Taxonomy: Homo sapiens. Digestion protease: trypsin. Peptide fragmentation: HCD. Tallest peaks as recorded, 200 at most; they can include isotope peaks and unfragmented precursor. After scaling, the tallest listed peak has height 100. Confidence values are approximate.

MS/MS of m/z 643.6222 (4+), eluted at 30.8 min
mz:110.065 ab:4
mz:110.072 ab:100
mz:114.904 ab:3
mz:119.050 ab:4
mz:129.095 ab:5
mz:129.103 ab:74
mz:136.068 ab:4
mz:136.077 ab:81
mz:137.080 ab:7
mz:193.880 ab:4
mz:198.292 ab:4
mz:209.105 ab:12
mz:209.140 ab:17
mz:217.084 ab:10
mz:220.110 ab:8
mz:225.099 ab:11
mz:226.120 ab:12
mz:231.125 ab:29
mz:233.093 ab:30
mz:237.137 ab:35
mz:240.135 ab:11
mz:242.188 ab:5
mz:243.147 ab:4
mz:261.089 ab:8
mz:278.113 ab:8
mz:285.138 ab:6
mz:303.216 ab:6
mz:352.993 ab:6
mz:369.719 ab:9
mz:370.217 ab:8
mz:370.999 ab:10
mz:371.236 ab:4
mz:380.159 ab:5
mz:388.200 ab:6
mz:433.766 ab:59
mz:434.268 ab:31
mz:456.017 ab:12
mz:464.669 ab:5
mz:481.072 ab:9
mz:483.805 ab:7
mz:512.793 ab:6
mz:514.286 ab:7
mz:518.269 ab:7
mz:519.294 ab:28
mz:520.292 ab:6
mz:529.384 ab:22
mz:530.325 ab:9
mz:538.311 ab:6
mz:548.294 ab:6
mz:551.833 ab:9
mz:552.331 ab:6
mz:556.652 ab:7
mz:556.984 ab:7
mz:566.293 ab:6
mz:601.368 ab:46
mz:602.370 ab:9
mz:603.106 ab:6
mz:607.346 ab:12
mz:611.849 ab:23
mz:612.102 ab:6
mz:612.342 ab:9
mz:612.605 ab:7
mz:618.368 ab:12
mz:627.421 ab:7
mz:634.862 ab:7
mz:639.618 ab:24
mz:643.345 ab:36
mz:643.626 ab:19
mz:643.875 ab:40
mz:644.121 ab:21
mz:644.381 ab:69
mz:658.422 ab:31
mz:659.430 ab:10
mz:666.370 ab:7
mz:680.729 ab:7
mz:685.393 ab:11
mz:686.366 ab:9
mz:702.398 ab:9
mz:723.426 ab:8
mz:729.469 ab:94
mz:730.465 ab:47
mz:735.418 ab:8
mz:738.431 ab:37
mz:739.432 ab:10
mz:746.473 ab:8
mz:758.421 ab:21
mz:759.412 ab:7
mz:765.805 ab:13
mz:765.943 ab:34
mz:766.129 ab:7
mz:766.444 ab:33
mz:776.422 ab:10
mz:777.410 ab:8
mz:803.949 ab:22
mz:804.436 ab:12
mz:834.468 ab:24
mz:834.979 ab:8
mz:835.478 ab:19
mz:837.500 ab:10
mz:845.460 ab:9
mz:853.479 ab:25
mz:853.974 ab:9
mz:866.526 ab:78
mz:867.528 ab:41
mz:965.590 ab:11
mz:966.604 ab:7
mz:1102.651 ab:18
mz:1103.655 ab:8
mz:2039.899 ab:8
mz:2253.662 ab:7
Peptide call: YNKLKEKHSELVHVHAELLRK, probability 0.99
Mods: none | Chemical formula: C116H191N35O31 | Intensity explained: 64% | From protein: Huntingtin-interacting protein 1-related protein (HIP1R, O75146) | Residues: 447-467 | Organism: Homo sapiens
Assignments: 303.22 y2, 529.38 y4, 658.42 y5, 729.47 y6, 866.53 y7, 433.77 y7(2+), 965.59 y8, 1102.65 y9, 551.83 y9(2+), 601.37 y10(2+), 765.94 y13(2+), 834.47 y14(2+), 556.65 y14(3+), 278.11 b2, 519.29 b4, 776.42 b6, 735.42 b12(2+), 803.95 b13(2+), 853.48 b14(2+), 129.10 y1-18, 261.09 b2-17, 388.20 b3-18, 758.42 b6-18, 759.41 b6-17, 512.79 b8-17(2+), 643.63 prec(4+), 209.11 int(HA), 209.14 int(VH-28), 217.08 int(SE), 225.10 int(HS), 237.14 int(VH), 242.19 int(KL), 243.15 int(NK), 110.07 imm H, 136.08 imm Y, 137.08 imm Y iso1, 434.27 y7(2+) iso1, 552.33 y9(2+) iso1, 556.98 y14(3+) iso1, 643.88 prec(4+) iso1, 644.12 prec(4+) iso2, 659.43 y5 iso1, 730.47 y6 iso1, 766.44 y13(2+) iso1, 853.97 b14(2+) iso1, 867.53 y7 iso1, 1103.66 y9 iso1